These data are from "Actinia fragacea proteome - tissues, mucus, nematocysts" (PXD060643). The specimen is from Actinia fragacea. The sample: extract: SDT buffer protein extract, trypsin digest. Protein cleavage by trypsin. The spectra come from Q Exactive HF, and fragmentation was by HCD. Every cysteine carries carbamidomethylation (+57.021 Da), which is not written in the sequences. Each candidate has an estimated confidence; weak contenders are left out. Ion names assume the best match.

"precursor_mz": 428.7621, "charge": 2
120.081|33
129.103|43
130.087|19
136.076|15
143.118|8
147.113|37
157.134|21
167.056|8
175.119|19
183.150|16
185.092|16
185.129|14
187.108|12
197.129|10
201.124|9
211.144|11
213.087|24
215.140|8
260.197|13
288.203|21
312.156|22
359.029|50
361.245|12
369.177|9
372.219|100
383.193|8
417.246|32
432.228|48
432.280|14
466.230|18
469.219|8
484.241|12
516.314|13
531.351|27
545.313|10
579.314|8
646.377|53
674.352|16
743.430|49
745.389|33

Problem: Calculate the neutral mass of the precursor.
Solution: 855.510 Da, which is the difference m/z − 1.00728 multiplied by 2.

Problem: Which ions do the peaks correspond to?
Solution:
ion	m/z
y1	147.113
y2	260.197
y3	361.245
y4	432.280
y5	531.351
y6	646.377
y7	743.430
y7^2+	372.219
b2	211.144
y1-18	129.103
y1-17	130.087
b6-18	579.314
a2	183.150
PD-28 internal	185.092
TI-18 internal	197.129
PD internal	213.087
TI internal	215.140
PDV internal	312.156
PDVA internal	383.193
PDVAT internal	484.241

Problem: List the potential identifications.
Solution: LPDVATIK
Reliability: 0.99

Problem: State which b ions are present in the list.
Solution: b2.

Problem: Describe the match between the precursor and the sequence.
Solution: The mass error is +3.6 ppm, as the calculated m/z is 428.7606.